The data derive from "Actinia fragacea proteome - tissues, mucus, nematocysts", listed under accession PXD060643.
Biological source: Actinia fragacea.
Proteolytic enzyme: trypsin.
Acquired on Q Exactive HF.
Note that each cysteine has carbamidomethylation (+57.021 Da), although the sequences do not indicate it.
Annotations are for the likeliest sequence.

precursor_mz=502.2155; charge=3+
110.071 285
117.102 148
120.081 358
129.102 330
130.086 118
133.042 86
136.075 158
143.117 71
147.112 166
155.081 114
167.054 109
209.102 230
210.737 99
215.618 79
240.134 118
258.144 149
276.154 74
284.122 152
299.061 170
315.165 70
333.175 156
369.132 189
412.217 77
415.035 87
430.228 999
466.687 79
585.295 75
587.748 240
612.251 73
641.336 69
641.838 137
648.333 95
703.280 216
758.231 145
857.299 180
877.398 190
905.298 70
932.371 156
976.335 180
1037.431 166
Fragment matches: y1 +K (147.112), y2 +E (276.154), y3 +G (333.175), y4 +P (430.228), y4^2 (215.618), y6 +FA (648.333), y9 +GGD (877.398), y10 +C (1037.431), y11^2 +H (587.748), y13^2 +CA (703.280), b8 (857.299), y1-H2O (129.102), y1-NH3 (130.086), y2-H2O (258.144), y3-H2O (315.165), y4-H2O (412.217), internal-PG (155.081), internal-AH (209.102), internal-PGE (284.122), internal-CAH (369.132), Imm-H (110.071), Imm-F (120.081), Imm-C(cam) (133.042)
Assignment: VCAHCGGDFAPGEK
How sure: secure
Modified residues: only the fixed ones
Molecular formula: C62H93N19O21S2
Monoisotopic mass: 1503.6235 Da
Error: +0.8 ppm
Explained intensity: 71%
Bonds covered: 9 of 13
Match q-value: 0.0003
Protein: Testin-like (LOC116301241, A0A6P8IHD7)
Residues: 378-391